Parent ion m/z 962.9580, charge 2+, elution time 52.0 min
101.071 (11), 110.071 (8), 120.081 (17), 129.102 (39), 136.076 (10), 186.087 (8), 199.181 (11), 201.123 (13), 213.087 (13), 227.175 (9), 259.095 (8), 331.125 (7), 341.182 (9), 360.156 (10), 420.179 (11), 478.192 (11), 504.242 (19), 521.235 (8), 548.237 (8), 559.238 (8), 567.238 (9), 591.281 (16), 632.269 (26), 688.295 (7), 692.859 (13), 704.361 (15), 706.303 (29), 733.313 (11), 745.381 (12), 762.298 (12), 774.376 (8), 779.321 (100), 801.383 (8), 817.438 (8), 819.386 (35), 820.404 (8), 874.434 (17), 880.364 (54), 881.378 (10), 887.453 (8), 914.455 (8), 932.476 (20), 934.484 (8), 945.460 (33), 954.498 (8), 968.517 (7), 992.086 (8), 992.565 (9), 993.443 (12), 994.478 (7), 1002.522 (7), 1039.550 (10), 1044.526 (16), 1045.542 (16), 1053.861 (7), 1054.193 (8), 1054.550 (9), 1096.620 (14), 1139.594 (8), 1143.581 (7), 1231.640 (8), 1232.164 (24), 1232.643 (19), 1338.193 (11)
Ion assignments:
m/z 779.32: y7
m/z 880.36: y8
m/z 819.39: b7
m/z 706.30: b6
m/z 632.27: int. PDFSGQ
m/z 932.48: b8
m/z 504.24: int. DQFL
m/z 120.08: imm(F)
m/z 1045.54: b9
m/z 201.12: a2
m/z 993.44: y9
m/z 762.30: y7-17
m/z 101.07: imm(Q)
m/z 478.19: int. SDQF
m/z 420.18: y4
m/z 360.16: int. PDF
m/z 567.24: y5
m/z 559.24: b5
m/z 259.10: y2-17
m/z 801.38: b7-18
m/z 914.46: b8-18
m/z 688.30: b6-18
m/z 331.13: int. SDQ
Shortlist:
- DISDQFLILTPDFSGQE (confidence 90%)
Formula: C86H129N19O31 | Monoisotopic mass: 1923.9102 Da | Precursor mass error: -4.5 ppm | Explained intensity: 49% | Bond coverage: 8 of 16 | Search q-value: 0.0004 | Protein match: Prepilin-type N-terminal cleavage/methylation domain-containing protein (Amuc_0394, B2UNC1) | Organism: Akkermansia muciniphila | Observed mass: 1923.901 Da | Order taken from the database: D1-Q5, P11-D12, S14-E17

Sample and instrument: Derived from Akkermansia muciniphila ATCC BAA-835. Recorded for this sample: strain: MucT (ATCC BAA-835); material: cells; medium: basal medium; treatment: vehicle control; time: 12 h. Digestion was done with trypsin. How were the spectra acquired? On Orbitrap Exploris 480, using HCD.